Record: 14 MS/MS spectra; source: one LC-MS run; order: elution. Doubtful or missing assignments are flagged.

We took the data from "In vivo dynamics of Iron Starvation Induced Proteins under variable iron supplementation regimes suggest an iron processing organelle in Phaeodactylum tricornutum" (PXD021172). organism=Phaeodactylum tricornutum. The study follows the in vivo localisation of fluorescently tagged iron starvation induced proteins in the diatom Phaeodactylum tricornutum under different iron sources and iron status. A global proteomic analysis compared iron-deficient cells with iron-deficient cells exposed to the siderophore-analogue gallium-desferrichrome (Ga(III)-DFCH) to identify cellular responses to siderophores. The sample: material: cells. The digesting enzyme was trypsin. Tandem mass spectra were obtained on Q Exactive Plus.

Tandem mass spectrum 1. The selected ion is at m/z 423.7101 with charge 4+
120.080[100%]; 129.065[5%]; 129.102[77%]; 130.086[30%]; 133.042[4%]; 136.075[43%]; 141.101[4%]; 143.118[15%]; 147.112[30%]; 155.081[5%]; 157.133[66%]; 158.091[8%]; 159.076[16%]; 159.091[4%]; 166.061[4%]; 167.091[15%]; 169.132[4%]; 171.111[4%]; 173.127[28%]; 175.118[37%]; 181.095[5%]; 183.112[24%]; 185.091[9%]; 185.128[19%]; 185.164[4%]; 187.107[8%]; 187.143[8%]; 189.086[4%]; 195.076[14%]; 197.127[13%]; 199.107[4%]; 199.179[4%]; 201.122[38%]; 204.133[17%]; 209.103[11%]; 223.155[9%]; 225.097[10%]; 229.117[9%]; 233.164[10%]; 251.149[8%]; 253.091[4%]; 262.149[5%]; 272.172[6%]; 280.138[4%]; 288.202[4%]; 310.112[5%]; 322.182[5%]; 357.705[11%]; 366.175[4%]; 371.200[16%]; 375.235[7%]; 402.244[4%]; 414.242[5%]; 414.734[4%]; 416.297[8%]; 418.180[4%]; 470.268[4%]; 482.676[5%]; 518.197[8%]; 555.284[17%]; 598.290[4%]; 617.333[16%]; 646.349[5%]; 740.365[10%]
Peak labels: none
Proposed peptide: unidentified

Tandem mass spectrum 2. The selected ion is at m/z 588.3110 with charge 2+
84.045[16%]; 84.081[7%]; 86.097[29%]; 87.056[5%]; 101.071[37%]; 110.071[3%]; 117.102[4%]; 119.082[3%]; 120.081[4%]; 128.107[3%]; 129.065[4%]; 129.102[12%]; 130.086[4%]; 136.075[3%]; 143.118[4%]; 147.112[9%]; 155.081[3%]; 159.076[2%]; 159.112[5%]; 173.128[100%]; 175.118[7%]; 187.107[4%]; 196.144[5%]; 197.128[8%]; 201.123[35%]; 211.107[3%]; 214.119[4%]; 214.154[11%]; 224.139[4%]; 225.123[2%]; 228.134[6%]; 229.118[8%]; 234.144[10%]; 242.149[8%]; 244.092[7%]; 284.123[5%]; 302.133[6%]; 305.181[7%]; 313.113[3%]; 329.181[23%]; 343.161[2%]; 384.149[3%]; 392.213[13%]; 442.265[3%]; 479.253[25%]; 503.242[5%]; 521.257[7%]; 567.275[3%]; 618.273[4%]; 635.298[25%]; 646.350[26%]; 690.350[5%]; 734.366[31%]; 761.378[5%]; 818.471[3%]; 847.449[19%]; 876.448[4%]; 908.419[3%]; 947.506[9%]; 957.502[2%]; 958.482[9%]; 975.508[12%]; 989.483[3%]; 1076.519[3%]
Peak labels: y1 at 147.112, y2 at 234.144, y3 at 305.181, y4 at 392.213, y5 at 521.257, y6 at 635.298, y7 at 734.366, y8 at 847.449, y9 at 975.508, b2 at 201.123, b3 at 329.181, b4 at 442.265, y1-H2O at 129.102, y1-NH3 at 130.086, y5-H2O at 503.242, y6-NH3 at 618.273, y9-H2O at 957.502, y9-NH3 at 958.482, y9-H2O++ at 479.253, a2 at 173.128, SA internal at 159.076, VN internal at 214.119, IQ-CO internal at 214.154, IQ internal at 242.149, NE internal at 244.092, VNE internal at 343.161, imm(E-H2O) at 84.045, imm(K-NH3) at 84.081, imm(L/I) at 86.097, imm(N) at 87.056, imm(Q) at 101.071
Proposed peptide: SIQIVNESASK, probability 90%
PTMs: none; Elemental formula: C49H86N14O19; Calculated mass: 1174.6194 Da; Precursor mass error: -10.1 ppm; Share of listed intensity explained: 75%; Cleavages seen: 9 of 10; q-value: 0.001; Residues whose order the peaks leave open: S1-I2

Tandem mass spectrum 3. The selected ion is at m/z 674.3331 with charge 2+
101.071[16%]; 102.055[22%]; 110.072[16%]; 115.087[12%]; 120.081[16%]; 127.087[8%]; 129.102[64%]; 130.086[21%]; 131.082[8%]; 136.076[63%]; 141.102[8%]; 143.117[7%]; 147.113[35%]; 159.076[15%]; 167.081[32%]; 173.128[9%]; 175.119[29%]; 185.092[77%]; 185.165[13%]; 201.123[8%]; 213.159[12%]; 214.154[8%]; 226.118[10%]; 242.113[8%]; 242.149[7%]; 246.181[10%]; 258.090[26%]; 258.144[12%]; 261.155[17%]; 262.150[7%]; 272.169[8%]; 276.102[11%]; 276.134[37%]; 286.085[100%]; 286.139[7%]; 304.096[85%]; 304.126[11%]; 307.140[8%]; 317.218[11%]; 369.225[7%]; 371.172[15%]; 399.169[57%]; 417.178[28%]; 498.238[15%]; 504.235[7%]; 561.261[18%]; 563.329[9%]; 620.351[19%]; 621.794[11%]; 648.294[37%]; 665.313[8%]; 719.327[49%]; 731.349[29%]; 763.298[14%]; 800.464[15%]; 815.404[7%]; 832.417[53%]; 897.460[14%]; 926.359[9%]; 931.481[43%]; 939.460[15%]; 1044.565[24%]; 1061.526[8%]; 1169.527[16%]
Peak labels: y1 at 147.113, y2 at 261.155, y4 at 504.235, y5 at 561.261, y6 at 648.294, y7 at 719.327, y8 at 832.417, y9 at 931.481, y10 at 1044.565, b2 at 304.096, b3 at 417.178, y1-H2O at 129.102, y1-NH3 at 130.086, b2-H2O at 286.085, b3-H2O at 399.169, b4-H2O at 498.238, a2 at 276.102, AS-CO internal at 131.082, AS internal at 159.076, IV-CO internal at 185.165, IV internal at 213.159, imm(E) at 102.055
Proposed peptide: (carb)-EMIVLASGNENK, probability 40%

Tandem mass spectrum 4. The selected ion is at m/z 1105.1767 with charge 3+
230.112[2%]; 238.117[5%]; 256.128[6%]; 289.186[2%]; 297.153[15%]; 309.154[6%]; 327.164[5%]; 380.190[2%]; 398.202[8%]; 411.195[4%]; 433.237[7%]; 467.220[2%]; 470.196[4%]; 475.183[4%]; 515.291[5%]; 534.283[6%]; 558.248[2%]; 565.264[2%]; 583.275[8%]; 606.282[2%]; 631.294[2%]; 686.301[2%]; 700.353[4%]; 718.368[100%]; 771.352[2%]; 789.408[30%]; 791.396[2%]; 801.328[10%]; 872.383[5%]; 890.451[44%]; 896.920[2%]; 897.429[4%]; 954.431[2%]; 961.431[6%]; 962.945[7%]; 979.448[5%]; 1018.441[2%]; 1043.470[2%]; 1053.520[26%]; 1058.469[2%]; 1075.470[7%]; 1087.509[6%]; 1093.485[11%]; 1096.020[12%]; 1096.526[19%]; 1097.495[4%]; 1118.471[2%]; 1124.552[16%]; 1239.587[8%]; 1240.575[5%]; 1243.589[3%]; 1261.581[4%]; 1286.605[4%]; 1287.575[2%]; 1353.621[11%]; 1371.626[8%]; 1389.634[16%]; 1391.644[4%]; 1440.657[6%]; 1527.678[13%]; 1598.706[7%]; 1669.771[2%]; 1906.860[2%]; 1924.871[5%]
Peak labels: none
Proposed peptide: unknown

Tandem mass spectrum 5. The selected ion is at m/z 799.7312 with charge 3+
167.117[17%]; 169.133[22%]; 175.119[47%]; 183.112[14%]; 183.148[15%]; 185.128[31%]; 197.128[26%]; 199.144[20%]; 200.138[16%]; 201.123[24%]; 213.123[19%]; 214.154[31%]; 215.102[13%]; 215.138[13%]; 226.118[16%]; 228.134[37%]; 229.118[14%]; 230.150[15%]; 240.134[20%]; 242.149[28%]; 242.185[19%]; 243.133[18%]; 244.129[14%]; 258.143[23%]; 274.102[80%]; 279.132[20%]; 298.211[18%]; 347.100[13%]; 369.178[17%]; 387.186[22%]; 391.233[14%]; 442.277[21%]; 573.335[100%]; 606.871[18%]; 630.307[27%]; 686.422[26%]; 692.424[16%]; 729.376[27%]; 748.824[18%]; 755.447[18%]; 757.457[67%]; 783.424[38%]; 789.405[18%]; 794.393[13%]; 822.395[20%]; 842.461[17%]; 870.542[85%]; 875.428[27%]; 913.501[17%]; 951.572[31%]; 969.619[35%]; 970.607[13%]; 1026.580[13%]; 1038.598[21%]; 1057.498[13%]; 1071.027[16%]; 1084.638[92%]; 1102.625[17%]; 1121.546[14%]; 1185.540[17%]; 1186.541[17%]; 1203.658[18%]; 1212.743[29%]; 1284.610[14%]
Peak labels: y9 at 822.395, y12 at 1185.540, y13 at 1284.610, b2 at 258.143, b3 at 387.186, b2-H2O at 240.134, b3-H2O at 369.178, a2 at 230.150, y12 isotope at 1186.541
Proposed peptide: (cam)-VTEGLDVVDKVESFGSQSGATSK, probability 25%; VTE(cam)GLDVVDKVESFGSQSGATSK, probability 10%
The doubt is over which residue is modified.

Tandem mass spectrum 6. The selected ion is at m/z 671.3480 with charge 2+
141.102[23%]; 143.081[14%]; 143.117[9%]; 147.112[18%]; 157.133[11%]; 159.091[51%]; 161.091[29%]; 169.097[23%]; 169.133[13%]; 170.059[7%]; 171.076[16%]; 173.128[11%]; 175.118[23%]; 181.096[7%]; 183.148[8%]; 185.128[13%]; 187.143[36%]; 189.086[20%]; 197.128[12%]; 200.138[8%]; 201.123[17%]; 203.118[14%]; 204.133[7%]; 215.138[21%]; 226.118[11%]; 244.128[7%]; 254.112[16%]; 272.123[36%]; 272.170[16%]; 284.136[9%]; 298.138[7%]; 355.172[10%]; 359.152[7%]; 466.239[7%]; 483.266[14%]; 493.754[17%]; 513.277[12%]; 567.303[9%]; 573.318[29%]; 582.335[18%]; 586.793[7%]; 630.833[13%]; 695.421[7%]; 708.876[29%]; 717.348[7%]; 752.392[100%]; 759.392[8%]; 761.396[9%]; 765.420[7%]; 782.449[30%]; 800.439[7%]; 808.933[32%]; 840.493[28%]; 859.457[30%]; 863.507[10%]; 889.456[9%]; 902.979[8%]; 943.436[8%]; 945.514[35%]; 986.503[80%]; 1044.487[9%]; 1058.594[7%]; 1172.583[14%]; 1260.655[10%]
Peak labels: y1 at 175.118, y6 at 761.396, y7 at 889.456, y8 at 986.503, y8++ at 493.754, y9 at 1172.583, y9++ at 586.793, b2 at 169.097, b3 at 355.172, a2 at 141.102, imm(W) at 159.091
Proposed peptide: APWPQETWGLR with an M+1 precursor, probability 90%
PTMs: none; Elemental formula: C63H89N17O16; Calculated mass: 1339.6673 Da; Share of listed intensity explained: 23%; Cleavages seen: 5 of 10; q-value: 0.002; Residues whose order the peaks leave open: A1-P2, E6-L10

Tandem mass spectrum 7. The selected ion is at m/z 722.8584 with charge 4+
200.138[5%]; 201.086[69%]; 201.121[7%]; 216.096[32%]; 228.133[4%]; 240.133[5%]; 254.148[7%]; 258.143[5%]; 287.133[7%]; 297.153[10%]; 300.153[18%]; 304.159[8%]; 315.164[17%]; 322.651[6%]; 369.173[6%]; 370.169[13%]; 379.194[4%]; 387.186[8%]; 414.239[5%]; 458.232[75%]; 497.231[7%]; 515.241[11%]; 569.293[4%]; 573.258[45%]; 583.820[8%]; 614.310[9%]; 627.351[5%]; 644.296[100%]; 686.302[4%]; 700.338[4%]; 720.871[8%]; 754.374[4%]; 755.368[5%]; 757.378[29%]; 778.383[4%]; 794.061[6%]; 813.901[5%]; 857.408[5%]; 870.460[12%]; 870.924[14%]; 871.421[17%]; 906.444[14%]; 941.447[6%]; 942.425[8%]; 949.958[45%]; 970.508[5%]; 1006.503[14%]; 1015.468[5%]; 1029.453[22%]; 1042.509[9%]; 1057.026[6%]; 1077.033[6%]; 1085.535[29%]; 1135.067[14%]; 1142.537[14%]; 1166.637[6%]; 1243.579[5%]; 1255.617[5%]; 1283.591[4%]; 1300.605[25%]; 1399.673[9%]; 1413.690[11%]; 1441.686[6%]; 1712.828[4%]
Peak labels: none
Proposed peptide: unknown

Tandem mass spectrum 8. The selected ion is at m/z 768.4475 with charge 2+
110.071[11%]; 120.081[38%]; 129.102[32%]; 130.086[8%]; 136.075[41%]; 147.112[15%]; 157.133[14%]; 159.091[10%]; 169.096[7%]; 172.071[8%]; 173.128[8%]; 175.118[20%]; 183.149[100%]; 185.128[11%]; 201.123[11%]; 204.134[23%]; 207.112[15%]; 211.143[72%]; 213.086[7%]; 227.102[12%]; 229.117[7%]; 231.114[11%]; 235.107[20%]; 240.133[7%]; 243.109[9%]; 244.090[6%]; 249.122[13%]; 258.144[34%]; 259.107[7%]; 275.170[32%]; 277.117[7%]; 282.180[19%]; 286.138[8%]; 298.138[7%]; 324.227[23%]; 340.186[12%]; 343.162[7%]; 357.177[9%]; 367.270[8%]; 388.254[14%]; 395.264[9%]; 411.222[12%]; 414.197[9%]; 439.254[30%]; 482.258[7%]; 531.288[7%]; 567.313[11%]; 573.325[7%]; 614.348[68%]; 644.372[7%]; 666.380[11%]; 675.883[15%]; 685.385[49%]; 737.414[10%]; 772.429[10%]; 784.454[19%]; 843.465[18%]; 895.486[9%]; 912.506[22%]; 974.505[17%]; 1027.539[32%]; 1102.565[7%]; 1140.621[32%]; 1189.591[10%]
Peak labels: y1 at 147.112, y2 at 204.134, y3 at 275.170, y4 at 388.254, y6 at 614.348, y7 at 685.385, y8 at 784.454, y9 at 912.506, y10 at 1027.539, y11 at 1140.621, y13++ at 675.883, b2 at 185.128, b3 at 282.180, b4 at 395.264, y1-H2O at 129.102, y1-NH3 at 130.086, y3-NH3 at 258.144, y9-NH3 at 895.486, a2 at 157.133, a4 at 367.270, APE internal at 298.138, PIL internal at 324.227, PEI internal at 340.186, DQV internal at 343.162, LDQ internal at 357.177, APEI internal at 411.222, DQVA internal at 414.197, PILD internal at 439.254, PILDQ internal at 567.313, PILDQV internal at 666.380
Proposed peptide: LAPILDQVAPEIAGK with an M+1 precursor, probability 99%
PTMs: none; Elemental formula: C70H119N17O21; Calculated mass: 1533.8766 Da; Share of listed intensity explained: 52%; Cleavages seen: 12 of 14; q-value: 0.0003; Residues whose order the peaks leave open: L1-A2, P10-E11

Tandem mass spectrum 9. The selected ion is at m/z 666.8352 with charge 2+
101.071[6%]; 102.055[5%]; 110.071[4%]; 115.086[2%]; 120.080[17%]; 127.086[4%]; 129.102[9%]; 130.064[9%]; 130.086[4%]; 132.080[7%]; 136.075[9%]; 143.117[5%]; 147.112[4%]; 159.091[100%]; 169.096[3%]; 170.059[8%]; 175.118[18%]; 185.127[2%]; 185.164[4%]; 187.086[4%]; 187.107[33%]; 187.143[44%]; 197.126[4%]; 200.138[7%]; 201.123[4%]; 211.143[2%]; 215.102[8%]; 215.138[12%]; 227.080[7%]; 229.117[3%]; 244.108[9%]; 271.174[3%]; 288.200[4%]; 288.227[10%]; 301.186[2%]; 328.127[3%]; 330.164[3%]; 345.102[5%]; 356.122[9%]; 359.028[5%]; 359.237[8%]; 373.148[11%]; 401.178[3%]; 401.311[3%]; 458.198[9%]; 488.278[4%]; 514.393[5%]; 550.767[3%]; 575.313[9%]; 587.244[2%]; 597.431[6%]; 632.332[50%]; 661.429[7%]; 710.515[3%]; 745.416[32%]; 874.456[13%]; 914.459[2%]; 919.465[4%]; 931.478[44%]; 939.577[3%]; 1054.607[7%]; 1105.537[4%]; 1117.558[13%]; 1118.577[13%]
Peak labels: y1 at 175.118, y2 at 288.200, y3 at 359.237, y4 at 488.278, y5 at 575.313, y6 at 632.332, y7 at 745.416, y8 at 874.456, y9 at 931.478, y10 at 1117.558, b2 at 215.102, b3 at 401.178, b4 at 458.198, b5 at 587.244, y2-NH3 at 271.174, y9-NH3 at 914.459, y10-NH3++ at 550.767, a2 at 187.107, AL internal at 185.127, WG internal at 244.108, WGE internal at 373.148, imm(E) at 102.055, imm(W) at 159.091
Proposed peptide: DVWGELGSEALR with an M+1 precursor, probability 99%
PTMs: none; Elemental formula: C58H90N16O20; Calculated mass: 1330.6517 Da; Share of listed intensity explained: 59%; Cleavages seen: 10 of 11; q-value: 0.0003; Residues whose order the peaks leave open: D1-V2

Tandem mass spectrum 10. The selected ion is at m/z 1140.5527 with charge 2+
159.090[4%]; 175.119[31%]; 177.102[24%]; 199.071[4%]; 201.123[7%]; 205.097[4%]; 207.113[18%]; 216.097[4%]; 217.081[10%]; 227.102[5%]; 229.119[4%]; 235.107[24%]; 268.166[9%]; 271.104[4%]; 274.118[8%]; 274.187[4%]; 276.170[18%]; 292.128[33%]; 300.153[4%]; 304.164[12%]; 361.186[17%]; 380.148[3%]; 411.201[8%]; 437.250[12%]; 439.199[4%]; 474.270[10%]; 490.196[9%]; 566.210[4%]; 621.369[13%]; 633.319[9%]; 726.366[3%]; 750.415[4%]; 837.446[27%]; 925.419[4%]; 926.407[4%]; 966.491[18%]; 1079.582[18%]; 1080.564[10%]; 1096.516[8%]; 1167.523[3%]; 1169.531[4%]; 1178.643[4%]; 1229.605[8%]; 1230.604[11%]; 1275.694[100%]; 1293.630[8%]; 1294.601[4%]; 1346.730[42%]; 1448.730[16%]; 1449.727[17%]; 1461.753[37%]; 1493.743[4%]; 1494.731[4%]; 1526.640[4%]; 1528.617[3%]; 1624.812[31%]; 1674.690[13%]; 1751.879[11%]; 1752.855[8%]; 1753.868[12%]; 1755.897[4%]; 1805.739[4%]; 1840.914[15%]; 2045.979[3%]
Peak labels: y1 at 175.119, y2 at 274.187, y3 at 437.250, y5 at 621.369, y6 at 750.415, y7 at 837.446, y8 at 966.491, y9 at 1079.582, y10 at 1178.643, y11 at 1275.694, y12 at 1346.730, y13 at 1461.753, y14 at 1624.812, y15 at 1753.868, y16 at 1840.914, y19++ at 1096.516, b2 at 235.107, b3 at 292.128, b4 at 439.199, b3-H2O at 274.118, a2 at 207.113, a4 at 411.201, FG-CO internal at 177.102, SE-H2O internal at 199.071, FG internal at 205.097, SE internal at 217.081, APV internal at 268.166, SEY internal at 380.148
Proposed peptide: SFGFSEYDAPVLESEALYVR with an M+1 precursor, probability 99%
PTMs: none; Elemental formula: C105H151N23O34; Calculated mass: 2278.0794 Da; Share of listed intensity explained: 67%; Cleavages seen: 18 of 19; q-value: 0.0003; Residues whose order the peaks leave open: A16-L17

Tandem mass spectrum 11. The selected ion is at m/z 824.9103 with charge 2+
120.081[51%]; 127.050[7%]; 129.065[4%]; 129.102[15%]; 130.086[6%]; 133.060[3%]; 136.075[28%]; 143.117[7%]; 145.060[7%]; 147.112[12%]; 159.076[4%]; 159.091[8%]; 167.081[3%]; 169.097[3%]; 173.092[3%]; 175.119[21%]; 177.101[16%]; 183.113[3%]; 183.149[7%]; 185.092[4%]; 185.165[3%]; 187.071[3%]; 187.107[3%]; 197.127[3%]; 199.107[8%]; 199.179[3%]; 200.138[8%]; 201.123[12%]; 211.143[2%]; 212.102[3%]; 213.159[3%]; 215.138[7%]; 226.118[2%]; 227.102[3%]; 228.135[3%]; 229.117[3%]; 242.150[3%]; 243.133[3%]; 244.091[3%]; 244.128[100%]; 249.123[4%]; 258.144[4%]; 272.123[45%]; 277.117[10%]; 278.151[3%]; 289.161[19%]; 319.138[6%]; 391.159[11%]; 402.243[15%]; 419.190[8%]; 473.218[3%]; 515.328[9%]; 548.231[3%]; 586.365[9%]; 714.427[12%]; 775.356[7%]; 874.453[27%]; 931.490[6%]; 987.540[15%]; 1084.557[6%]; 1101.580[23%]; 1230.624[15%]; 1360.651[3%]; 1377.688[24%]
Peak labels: y1 at 175.119, y2 at 289.161, y3 at 402.243, y4 at 515.328, y5 at 586.365, y6 at 714.427, y7 at 874.453, y8 at 987.540, y9 at 1101.580, y10 at 1230.624, y11 at 1377.688, b2 at 272.123, b3 at 419.190, b4 at 548.231, b6 at 775.356, b11 at 1360.651, y9-NH3 at 1084.557, a1 at 145.060, a2 at 244.128, NL-CO internal at 200.138, NL internal at 228.135, EN internal at 244.091, FE-CO internal at 249.123, FE internal at 277.117, FEN internal at 391.159, LC(cam)QA internal at 473.218, imm(F) at 120.081
Proposed peptide: (cam)-DVFENLC(cam)QALINR, probability 45%; D(cam)VFENLC(cam)QALINR, probability 25%
The doubt is over which residue is modified.

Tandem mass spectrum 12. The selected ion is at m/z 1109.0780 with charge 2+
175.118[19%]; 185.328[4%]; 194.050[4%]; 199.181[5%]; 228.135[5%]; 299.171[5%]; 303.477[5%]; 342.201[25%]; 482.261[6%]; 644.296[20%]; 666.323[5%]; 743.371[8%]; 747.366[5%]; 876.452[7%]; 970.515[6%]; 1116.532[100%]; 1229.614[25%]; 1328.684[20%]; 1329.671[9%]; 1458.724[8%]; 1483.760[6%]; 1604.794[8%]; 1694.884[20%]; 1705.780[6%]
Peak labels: y1 at 175.118, y5 at 644.296, y6 at 743.371, y9 at 1116.532, y10 at 1229.614, y11 at 1328.684, y13 at 1604.794, b3 at 342.201, b9-H2O at 970.515, a2 at 199.181
Proposed peptide: LIDLGTFEVIPFEVPAED(cam)R, probability 20%; LIDLGTFEVIPFEVPAE(cam)DR, probability 20%
The doubt is over which residue is modified.

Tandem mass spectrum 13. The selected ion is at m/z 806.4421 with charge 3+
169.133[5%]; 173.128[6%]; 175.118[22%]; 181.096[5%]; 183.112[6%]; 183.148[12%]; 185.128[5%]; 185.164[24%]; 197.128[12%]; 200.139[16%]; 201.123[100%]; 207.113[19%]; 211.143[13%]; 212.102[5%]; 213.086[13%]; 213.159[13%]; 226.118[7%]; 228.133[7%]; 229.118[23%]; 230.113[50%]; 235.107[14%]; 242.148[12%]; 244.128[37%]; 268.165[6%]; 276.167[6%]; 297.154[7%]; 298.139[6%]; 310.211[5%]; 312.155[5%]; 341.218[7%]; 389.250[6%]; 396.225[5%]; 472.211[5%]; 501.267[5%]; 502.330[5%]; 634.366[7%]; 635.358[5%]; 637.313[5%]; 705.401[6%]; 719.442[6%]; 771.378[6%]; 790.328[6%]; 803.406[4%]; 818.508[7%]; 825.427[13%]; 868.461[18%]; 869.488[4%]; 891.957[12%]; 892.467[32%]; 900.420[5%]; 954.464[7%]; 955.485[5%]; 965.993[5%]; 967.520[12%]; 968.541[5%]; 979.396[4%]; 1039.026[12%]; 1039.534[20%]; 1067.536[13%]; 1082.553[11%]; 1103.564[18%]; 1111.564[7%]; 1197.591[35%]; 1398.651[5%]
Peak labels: y1 at 175.118, y3 at 472.211, y5 at 771.378, y6 at 900.420, y9 at 1197.591, b2 at 226.118, b3 at 297.154, b4 at 396.225, b7 at 719.442, b8 at 818.508, y11-NH3 at 1398.651
Proposed peptide: (cam)-APAVLPLVLAAFPSIEWIHC(cam)R, probability 35%

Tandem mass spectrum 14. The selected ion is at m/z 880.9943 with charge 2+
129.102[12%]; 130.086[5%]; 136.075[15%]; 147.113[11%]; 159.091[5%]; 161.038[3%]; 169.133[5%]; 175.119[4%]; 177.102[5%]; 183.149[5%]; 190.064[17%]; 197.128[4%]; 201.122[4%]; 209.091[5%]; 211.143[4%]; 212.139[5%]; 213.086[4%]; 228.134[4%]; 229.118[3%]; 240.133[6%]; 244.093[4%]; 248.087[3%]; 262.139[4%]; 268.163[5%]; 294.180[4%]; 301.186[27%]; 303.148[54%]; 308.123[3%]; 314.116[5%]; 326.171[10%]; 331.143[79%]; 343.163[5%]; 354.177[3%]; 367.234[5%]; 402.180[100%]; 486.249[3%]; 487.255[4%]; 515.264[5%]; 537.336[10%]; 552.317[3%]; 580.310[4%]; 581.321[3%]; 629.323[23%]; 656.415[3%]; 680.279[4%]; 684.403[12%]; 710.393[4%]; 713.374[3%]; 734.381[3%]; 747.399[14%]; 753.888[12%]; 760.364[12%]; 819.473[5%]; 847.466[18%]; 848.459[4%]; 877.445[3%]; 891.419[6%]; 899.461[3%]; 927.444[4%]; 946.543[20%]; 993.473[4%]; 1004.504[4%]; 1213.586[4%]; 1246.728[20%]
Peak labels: y1 at 147.113, y3 at 301.186, y6 at 710.393, y12 at 1246.728, b2 at 331.143, b3 at 402.180, b4 at 515.264, y1-H2O at 129.102, y1-NH3 at 130.086, a1 at 190.064, a2 at 303.148, VP-CO internal at 169.133, IP-CO internal at 183.149, VP internal at 197.128, IP internal at 211.143, IPG internal at 268.163, PGLV internal at 367.234, PGLVGL internal at 537.336, imm(Y) at 136.075
Proposed peptide: (cam)-C(cam)LAIPGLVGLFYVPGK, probability 30%